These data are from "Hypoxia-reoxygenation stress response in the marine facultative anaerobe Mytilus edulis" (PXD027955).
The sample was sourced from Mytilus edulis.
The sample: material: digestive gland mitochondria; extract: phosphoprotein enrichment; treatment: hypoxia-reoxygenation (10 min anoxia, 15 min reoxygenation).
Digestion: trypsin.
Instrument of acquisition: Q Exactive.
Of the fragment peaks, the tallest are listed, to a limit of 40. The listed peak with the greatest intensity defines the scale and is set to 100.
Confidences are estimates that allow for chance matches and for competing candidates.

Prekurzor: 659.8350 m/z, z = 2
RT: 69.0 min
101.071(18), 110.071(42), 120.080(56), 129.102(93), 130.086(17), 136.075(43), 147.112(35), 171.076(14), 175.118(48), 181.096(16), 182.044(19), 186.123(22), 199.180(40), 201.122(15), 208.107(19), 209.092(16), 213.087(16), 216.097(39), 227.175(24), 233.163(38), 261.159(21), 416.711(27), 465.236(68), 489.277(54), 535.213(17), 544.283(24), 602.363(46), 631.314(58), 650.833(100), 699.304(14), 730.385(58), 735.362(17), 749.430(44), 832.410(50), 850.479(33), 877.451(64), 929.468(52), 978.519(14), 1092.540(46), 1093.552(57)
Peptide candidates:
#1 QPDQTFISGVAR (high, 90%)
PTMs: none; Formula: C57H91N17O19; Precursor mass error: -9.3 ppm; Matched intensity: 35%; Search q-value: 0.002; Protein: HECT-type E3 ubiquitin transferase (MEDL_43243, A0A8S3TA28); Location: 385-396
Matched peaks:
101.071(18) "a1", 110.071(42) "none", 120.080(56) "Imm-F", 129.102(93) "none", 130.086(17) "none", 136.075(43) "none", 147.112(35) "none", 171.076(14) "none", 175.118(48) "y1", 181.096(16) "none", 182.044(19) "none", 186.123(22) "none", 199.180(40) "none", 201.122(15) "none", 208.107(19) "b2-18", 209.092(16) "b2-17", 213.087(16) "none", 216.097(39) "none", 227.175(24) "none", 233.163(38) "none", 261.159(21) "none", 416.711(27) "none", 465.236(68) "none", 489.277(54) "y5", 535.213(17) "none", 544.283(24) "none", 602.363(46) "y6", 631.314(58) "none", 650.833(100) "p-18^2", 699.304(14) "b6-18", 730.385(58) "none", 735.362(17) "none", 749.430(44) "y7", 832.410(50) "none", 850.479(33) "y8", 877.451(64) "none", 929.468(52) "none", 978.519(14) "y9", 1092.540(46) "none", 1093.552(57) "y10"
Another precursor seems to contribute: ILSQFVSPNTGR, charge 2, m/z 659.86; its peaks: b2 227.175 | y5 544.283 | y6 631.314 | y7 730.385 | y8 877.451 | y10 1092.540